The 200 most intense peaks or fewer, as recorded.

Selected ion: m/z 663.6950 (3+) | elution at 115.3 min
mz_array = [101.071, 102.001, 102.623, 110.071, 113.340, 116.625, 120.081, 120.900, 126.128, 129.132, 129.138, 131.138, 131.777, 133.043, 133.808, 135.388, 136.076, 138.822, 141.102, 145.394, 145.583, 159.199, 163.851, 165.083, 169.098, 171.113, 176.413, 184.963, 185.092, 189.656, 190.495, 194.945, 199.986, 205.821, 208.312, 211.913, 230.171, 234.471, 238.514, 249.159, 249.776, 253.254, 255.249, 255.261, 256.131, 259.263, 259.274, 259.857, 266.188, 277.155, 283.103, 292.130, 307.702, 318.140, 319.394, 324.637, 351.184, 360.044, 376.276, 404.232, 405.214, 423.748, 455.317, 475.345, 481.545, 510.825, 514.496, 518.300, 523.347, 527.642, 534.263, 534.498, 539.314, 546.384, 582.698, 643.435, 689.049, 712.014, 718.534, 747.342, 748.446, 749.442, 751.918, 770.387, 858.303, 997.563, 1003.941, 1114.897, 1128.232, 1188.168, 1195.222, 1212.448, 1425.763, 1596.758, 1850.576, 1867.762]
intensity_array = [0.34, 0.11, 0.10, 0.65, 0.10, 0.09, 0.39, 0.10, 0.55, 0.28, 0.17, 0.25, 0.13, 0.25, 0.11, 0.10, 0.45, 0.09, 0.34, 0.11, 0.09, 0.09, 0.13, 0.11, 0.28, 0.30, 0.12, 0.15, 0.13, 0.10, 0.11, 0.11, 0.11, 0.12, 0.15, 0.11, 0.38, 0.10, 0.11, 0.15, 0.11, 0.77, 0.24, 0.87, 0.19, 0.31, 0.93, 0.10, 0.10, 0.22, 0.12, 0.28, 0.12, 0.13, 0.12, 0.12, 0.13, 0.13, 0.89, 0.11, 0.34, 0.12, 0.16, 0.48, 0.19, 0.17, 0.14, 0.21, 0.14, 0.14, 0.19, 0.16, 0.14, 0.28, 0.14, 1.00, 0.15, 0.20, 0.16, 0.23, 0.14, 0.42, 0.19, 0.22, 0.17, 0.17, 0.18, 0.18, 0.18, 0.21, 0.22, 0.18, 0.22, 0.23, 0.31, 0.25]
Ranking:
- IYQLLDQGC(+57.02)PASPAVK(+229.16), 90%
Modified residues: carbamidomethylation on C9 and a TMT 6/10/11-plex tag on K16
Cleavages seen: 7 of 15
Observed mass: 1988.063 Da
Residues whose order the peaks leave open: I1-Y2, L5-S12
Fragment annotation:
101.071: imm(Q)
126.128: reporter
129.132: reporter
129.138: reporter
131.138: reporter
133.043: imm(C(cam))
136.076: imm(Y)
230.171: intact tag
249.159: a2
256.131: int. PAS
277.155: b2
376.276: y1
405.214: b3
475.345: y2
518.300: b4
546.384: y3
643.435: y4

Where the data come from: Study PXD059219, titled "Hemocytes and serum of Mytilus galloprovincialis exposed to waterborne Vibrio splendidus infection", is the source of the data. The sample was taken from Mytilus galloprovincialis. The peptides result from digestion with trypsin. For these measurements the instrument was LTQ Orbitrap Elite.